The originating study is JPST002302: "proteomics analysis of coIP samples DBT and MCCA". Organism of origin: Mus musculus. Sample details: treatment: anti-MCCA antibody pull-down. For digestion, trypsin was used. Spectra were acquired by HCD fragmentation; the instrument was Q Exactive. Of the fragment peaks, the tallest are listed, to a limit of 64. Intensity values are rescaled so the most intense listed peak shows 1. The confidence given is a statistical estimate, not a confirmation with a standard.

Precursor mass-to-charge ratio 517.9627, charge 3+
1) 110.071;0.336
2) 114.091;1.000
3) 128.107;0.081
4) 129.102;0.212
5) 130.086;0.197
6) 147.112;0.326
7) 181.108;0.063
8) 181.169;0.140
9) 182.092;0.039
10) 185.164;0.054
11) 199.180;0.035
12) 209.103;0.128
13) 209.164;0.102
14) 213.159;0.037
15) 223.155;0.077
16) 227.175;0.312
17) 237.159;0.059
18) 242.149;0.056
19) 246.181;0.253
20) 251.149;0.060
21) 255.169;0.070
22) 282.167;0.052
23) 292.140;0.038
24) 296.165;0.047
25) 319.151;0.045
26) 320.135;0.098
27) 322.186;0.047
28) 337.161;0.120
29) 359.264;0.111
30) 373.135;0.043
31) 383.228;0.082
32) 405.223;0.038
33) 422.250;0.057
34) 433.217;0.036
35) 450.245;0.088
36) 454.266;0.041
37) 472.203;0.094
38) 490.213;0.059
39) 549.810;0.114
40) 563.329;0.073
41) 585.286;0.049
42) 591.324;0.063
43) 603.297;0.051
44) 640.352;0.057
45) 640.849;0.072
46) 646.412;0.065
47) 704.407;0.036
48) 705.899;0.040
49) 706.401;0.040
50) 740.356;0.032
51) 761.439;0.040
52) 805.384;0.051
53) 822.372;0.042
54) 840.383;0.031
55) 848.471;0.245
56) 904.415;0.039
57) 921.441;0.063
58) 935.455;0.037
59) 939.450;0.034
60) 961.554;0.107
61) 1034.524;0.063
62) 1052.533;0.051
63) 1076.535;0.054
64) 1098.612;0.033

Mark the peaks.
147.112 y1 +K, 246.181 y2 +V, 359.264 y3 +I, 646.412 y6 +TSV, 761.439 y7 +D, 848.471 y8 +S, 961.554 y9 +I, 1098.612 y10 +H, 549.810 y10++, 705.899 y13++ +LQA, 255.169 b2 +[Acetyl]-VL, 383.228 b3 +Q, 454.266 b4 +A, 591.324 b5 +H, 296.165 b5++, 704.407 b6 +I, 129.102 y1-H2O, 130.086 y1-NH3, 640.352 y12-H2O++, 640.849 y12-NH3++, 237.159 b2-H2O, 1076.535 b10-H2O, 114.091 a1, 227.175 a2, 563.329 a5, 181.108 AH-CO internal, 185.164 VI-CO internal, 209.103 AH internal, 213.159 VI internal, 223.155 HI-CO internal, 242.149 LQ internal, 251.149 HI internal, 322.186 AHI internal, 337.161 QAH internal, 450.245 LQAH internal, 110.071 Imm-H, 706.401 y13++ M+1

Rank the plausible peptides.
[Acetyl]-VLQAHISDTSVIVK (85%)

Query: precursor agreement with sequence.
The m/z should be 517.9629 in theory, so the error is -0.3 ppm.

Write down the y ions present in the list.
y1, y2, y3, y6, y7, y8, y9, y10 and y13.